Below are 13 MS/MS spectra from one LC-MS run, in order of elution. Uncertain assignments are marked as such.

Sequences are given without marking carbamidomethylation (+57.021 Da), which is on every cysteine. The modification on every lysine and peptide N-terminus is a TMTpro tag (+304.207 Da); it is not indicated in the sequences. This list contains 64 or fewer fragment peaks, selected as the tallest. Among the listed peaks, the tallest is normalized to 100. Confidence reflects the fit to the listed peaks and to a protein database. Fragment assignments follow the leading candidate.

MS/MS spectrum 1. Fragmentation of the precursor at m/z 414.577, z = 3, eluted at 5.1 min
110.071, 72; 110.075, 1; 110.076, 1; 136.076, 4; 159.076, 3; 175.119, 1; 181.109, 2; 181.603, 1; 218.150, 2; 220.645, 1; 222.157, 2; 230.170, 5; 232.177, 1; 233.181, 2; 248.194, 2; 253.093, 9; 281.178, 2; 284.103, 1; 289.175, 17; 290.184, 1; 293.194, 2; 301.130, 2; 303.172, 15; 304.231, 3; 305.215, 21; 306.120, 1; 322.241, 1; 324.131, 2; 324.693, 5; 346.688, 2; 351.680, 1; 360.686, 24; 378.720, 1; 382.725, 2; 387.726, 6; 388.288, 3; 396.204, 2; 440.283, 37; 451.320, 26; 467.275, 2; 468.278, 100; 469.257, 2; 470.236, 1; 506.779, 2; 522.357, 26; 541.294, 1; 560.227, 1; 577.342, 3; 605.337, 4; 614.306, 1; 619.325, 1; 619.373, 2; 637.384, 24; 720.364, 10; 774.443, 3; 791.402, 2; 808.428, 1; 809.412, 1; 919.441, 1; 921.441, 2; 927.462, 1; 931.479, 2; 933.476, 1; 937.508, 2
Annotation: none made
Assignment: not identified

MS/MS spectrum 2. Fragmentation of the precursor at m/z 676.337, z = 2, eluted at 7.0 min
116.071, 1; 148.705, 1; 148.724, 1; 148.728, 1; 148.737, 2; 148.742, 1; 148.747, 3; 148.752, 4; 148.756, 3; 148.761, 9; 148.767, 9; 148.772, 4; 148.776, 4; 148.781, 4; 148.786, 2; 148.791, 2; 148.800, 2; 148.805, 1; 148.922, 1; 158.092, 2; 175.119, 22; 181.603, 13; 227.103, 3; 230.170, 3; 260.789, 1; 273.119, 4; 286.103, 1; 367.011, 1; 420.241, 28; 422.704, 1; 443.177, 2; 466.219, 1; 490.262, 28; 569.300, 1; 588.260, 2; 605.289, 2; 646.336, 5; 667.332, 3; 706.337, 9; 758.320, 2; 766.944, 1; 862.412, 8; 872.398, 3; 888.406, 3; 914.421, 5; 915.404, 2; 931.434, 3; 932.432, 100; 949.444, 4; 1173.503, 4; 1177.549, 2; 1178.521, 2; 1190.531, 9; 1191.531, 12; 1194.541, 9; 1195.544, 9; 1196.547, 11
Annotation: y1 +R at 175.119 | y4 +SLD at 490.262 | y5 +D at 605.289 | y6 +T at 706.337 | y8 +PE at 932.432 | b1 +D at 420.241 | b3 +PE at 646.336 | b5 +TD at 862.412 | b6 +S at 949.444 | b8 +LD at 1177.549 | y1-NH3 at 158.092 | y2-NH3 at 273.119 | y5-NH3 at 588.260 | y8-H2O at 914.421 | y8-NH3 at 915.404 | b6-H2O at 931.434 | precursor-H2O^2 at 667.332 | PE internal at 227.103 | PETD internal at 443.177
Assignment: DPETDSLDR
Estimated probability: 0.90
Intensity explained: 62%
Protein match: Dual specificity phosphatase 3 (vaccinia virus phosphatase VH1-related) (Dusp3, H3BKD1)
Position in protein: 90-98
Protein's organism: Mus musculus

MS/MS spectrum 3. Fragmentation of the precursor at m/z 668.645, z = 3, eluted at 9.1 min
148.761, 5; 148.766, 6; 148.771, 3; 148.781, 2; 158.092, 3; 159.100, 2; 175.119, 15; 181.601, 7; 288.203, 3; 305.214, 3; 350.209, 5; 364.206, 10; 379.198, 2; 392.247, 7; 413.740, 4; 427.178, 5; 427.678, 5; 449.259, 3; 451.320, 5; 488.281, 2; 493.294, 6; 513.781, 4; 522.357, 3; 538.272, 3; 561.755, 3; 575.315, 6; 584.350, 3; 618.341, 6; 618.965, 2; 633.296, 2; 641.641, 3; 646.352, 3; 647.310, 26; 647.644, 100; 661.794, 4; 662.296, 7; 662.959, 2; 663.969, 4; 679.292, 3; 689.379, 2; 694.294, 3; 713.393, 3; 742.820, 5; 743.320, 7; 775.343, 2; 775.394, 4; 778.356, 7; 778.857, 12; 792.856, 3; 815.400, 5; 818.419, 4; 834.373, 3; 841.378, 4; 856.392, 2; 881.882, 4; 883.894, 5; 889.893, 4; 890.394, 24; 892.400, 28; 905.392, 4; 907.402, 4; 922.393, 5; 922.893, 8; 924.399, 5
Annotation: none made
Assignment: unassigned

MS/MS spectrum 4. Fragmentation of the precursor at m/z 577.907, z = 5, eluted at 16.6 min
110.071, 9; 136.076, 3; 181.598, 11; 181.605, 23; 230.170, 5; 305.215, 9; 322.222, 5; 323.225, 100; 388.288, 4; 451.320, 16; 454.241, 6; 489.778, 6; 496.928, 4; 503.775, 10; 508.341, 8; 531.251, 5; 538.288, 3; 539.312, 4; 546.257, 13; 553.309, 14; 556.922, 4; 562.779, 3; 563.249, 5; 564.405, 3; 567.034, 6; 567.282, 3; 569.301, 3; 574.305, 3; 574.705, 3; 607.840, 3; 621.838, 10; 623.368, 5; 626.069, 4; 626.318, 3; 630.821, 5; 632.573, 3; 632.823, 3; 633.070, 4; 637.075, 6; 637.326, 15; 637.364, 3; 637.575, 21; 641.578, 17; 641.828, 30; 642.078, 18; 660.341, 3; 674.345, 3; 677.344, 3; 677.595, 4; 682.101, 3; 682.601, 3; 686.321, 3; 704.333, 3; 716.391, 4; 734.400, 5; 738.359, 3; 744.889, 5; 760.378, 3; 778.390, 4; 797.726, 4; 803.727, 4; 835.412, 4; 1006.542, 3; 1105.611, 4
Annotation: none made
Assignment: unknown

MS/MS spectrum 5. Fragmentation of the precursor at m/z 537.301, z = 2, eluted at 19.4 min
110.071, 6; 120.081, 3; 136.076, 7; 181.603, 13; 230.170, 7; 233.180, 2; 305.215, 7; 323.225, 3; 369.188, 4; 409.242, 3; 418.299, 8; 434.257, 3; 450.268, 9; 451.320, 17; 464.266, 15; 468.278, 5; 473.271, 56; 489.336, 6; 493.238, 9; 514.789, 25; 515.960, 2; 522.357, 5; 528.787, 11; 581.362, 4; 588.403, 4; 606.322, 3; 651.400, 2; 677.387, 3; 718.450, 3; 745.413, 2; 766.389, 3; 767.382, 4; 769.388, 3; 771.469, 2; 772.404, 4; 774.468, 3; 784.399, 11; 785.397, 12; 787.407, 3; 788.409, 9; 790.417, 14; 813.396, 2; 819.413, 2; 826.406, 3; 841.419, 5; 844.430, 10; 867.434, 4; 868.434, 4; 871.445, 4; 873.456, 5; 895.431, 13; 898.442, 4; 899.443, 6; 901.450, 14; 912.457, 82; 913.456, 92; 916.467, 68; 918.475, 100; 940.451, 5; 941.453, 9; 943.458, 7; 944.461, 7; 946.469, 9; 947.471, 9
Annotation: none made
Assignment: no confident match

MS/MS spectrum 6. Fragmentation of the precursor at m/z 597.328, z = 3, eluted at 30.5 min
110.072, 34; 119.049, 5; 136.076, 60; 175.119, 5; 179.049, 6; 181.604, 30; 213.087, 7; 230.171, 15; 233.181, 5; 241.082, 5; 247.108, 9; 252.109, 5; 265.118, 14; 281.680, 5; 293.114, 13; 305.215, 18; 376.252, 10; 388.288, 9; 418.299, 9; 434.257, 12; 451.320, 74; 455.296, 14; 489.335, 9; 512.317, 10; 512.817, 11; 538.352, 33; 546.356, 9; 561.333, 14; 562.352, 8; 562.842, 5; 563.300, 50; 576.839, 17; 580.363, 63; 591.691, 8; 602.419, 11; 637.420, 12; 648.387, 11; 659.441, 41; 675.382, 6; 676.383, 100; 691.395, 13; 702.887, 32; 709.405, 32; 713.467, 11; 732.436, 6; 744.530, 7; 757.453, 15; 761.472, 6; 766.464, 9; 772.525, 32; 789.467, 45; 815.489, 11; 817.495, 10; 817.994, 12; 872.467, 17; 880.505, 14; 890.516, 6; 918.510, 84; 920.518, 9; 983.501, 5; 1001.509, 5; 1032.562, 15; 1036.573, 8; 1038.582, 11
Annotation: y1 +K at 451.320 | y2 +E at 580.363 | y3 +E at 709.405 | y4 +Y at 872.467 | y5 +E at 1001.509 | b1 +E at 434.257 | b2 +E at 563.300 | b3 +L at 676.383 | b4 +L at 789.467 | b5 +E at 918.510 | y2-H2O at 562.352 | y2-H2O^2 at 281.680 | y3-H2O at 691.395 | y5-H2O at 983.501 | a3 at 648.387 | a4 at 761.472 | a5 at 890.516 | EY-CO internal at 265.118 | EY internal at 293.114 | immonium Y at 136.076 | whole tag at 305.215
Assignment: EELLEYEEK
Estimated probability: 0.99
Intensity explained: 54%
Protein match: Ubiquitin carboxyl-terminal hydrolase 5 (Usp5, P56399)
Position in protein: 500-508
Protein's organism: Mus musculus

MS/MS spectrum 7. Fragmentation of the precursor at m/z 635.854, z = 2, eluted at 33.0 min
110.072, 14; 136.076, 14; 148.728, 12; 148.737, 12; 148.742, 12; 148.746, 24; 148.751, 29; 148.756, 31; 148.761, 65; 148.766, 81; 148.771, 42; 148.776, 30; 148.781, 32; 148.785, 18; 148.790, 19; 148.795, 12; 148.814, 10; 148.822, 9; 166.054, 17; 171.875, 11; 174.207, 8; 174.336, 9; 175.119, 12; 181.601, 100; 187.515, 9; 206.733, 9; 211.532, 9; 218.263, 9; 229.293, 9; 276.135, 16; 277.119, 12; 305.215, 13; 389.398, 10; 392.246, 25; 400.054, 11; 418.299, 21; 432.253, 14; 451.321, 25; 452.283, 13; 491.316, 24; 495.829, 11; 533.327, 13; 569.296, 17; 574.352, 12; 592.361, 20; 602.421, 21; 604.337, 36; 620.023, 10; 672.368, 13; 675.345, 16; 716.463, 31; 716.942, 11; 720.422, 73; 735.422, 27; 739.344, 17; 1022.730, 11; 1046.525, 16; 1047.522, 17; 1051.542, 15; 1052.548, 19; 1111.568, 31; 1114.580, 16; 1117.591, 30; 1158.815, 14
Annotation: none made
Assignment: unassigned

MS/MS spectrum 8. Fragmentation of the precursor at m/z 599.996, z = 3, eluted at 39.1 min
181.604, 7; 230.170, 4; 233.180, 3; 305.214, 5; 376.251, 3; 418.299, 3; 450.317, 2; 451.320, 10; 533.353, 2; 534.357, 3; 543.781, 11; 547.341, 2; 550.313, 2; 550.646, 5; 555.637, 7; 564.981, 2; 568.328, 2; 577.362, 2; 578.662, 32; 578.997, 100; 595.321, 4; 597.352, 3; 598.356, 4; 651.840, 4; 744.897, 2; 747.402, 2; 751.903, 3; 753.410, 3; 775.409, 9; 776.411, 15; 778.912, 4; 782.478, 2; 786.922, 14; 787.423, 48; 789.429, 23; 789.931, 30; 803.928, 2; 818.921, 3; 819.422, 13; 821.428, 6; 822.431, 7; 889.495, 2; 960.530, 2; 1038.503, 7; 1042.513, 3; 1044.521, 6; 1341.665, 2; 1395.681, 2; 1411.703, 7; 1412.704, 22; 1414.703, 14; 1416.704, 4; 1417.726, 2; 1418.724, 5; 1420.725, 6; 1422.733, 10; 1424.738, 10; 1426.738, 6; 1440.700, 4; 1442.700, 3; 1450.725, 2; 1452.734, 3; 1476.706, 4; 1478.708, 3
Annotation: none made
Assignment: no peptide assigned

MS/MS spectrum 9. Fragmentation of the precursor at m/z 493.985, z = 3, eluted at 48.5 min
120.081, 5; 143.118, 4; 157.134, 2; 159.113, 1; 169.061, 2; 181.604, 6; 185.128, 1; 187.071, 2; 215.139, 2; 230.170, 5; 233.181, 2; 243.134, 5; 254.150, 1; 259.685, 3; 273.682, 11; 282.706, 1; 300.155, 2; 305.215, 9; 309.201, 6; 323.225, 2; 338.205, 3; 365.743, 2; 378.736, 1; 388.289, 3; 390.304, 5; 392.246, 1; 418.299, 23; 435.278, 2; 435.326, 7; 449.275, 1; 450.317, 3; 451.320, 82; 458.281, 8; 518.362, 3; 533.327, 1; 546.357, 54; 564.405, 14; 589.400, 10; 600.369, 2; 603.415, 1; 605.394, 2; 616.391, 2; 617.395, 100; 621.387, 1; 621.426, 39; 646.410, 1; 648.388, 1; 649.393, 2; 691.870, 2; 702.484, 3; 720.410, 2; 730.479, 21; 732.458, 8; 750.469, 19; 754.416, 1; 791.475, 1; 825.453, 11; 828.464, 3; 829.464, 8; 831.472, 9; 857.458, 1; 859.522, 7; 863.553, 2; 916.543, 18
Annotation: none made
Assignment: no peptide assigned

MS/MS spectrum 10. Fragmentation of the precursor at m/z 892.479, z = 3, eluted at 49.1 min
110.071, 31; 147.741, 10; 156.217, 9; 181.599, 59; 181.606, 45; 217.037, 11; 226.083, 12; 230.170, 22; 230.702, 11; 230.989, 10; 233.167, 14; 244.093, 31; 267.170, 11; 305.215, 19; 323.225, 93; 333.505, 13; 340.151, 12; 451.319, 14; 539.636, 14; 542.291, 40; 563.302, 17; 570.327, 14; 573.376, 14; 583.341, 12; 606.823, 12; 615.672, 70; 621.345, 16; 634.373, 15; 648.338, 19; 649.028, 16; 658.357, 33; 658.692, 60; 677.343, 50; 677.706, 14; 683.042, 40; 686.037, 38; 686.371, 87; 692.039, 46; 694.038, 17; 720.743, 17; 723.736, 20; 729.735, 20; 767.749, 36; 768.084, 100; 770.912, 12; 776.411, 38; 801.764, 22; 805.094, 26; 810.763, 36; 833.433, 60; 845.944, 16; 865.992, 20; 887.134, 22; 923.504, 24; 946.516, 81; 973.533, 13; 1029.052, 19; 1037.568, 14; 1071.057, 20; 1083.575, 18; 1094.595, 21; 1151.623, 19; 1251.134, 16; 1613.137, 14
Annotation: none made
Assignment: unknown

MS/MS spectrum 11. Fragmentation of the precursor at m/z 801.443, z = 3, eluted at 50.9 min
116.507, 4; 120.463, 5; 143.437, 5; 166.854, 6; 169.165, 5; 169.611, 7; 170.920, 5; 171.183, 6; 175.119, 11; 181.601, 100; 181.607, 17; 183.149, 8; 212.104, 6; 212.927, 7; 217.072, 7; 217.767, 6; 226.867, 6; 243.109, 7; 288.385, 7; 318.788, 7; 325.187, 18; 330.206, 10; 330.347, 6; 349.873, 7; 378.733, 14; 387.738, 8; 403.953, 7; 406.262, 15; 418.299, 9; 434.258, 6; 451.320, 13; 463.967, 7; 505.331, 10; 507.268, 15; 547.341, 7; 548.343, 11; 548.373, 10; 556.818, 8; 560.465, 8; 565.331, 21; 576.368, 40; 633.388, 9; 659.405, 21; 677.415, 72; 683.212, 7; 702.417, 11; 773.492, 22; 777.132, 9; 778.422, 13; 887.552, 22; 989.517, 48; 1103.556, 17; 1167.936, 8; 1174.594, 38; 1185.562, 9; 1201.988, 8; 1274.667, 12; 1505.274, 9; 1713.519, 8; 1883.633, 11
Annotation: none made
Assignment: no confident match

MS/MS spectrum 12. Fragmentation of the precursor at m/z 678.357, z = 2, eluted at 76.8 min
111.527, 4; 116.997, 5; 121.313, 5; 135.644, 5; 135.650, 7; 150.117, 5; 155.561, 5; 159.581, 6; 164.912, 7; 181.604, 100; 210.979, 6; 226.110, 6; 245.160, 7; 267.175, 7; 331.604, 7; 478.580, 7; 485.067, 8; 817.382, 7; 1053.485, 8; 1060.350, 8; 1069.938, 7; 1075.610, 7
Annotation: none made
Assignment: unknown

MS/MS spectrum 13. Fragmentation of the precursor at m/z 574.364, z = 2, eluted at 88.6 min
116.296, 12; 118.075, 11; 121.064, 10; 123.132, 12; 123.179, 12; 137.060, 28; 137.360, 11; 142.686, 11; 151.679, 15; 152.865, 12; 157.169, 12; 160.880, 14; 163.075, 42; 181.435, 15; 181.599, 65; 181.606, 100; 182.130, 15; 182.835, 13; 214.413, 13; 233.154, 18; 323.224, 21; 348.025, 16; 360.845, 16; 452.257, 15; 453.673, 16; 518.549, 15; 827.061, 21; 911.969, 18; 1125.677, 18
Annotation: none made
Assignment: no peptide assigned

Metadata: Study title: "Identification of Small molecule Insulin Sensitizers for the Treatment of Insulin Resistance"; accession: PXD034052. Taxon: Mus musculus. enzyme=trypsin. Which instrument and fragmentation? Orbitrap Eclipse and HCD.